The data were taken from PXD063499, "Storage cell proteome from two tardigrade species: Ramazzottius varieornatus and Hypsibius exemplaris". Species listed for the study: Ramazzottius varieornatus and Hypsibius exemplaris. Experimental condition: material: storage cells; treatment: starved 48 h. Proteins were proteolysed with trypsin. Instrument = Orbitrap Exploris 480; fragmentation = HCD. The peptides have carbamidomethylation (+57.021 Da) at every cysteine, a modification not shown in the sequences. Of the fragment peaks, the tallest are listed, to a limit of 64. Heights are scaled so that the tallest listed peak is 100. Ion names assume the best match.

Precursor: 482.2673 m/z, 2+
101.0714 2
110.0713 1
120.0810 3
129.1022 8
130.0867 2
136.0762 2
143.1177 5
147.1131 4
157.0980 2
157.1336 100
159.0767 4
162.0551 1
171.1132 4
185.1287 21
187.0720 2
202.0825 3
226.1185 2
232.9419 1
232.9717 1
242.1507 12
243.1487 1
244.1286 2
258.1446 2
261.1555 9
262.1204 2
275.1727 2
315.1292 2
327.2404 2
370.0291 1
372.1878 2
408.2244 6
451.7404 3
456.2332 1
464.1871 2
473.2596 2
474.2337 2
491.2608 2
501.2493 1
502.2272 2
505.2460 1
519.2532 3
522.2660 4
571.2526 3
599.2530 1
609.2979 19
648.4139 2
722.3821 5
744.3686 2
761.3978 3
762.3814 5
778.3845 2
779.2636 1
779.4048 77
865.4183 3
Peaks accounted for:
a2 157.1336
y7 779.4048
b2 185.1287
y5 609.2979
b3 242.1507
y2 261.1555
y1-H2O 129.1022
y3 408.2244
int(IG-CO) 143.1177
y6 722.3821
y7-NH3 762.3814
int(IG) 171.1132
y1 147.1131
y4 522.2660
y7-H2O 761.3978
int(SN) 202.0825
F immonium 120.0810
y2-NH3 244.1286
int(GLS) 258.1446
y1-NH3 130.0867
int(GLSN) 372.1878
precursor-H2O^2+ 473.2596
int(NF) 262.1204
y4-NH3 505.2460
Peptide call: AIGLSNFNK [99%]
Theoretical neutral mass: 962.5185 Da; Precursor mass error: +1.6 ppm; Share of listed intensity explained: 84%; From protein: NADP-dependent oxidoreductase domain-containing protein (RvY_08327-1, A0A1D1VDL3); Position in protein: 161-169; Species: Ramazzottius varieornatus